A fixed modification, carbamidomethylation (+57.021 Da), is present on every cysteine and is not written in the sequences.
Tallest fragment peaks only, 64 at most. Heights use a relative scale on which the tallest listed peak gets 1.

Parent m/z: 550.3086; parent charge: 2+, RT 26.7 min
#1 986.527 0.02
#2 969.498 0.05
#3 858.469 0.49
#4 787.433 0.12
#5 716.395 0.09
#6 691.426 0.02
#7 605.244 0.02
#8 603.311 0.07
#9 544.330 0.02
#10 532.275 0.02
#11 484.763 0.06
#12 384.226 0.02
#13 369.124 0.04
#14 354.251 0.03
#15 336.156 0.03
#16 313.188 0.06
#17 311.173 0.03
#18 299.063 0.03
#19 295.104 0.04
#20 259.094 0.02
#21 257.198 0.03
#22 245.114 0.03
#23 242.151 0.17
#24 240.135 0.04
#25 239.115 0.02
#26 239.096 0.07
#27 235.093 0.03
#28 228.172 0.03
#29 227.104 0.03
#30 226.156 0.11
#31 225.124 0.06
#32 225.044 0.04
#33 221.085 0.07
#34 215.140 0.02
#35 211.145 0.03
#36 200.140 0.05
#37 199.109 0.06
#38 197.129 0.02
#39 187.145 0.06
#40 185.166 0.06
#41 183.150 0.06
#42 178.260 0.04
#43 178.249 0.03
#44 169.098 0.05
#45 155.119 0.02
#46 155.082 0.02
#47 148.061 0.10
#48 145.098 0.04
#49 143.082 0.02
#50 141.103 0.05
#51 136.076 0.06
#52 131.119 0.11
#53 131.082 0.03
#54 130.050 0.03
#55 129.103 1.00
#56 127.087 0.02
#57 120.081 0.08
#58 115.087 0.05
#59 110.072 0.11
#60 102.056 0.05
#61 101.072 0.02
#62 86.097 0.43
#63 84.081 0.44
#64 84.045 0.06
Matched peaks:
ion	m/z
immonium E-H2O	84.045
immonium L/I	86.097
immonium Q	101.072
immonium E	102.056
y1-H2O	130.050
y1	148.061
b2-NH3	225.124
b2	242.151
y2-H2O	259.094
b3	313.188
b4	384.226
y9-H2O^2+	484.763
y4	532.275
y5	603.311
y6	716.395
y7	787.433
y8	858.469
y9-NH3	969.498
y9	986.527
Match: LQAALARVEE
Probability correct: 99%
Elemental formula: C47H82N14O16; Calculated mass: 1098.6033 Da; Precursor neutral mass: 1098.603 Da

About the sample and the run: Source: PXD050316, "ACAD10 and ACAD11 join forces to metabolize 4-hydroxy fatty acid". The sample was sourced from Homo sapiens. HA/SBP-tagged ACAD10 affinity-purified from HepG2 lysate with anti-HA or streptavidin beads; S-Trap digestion with trypsin/LysC; nano-LC reversed-phase C18 gradient; Orbitrap Fusion Lumos DDA with HCD, Orbitrap MS1/MS2; Proteome Discoverer Sequest search. Instrument: Orbitrap Fusion Lumos, HCD.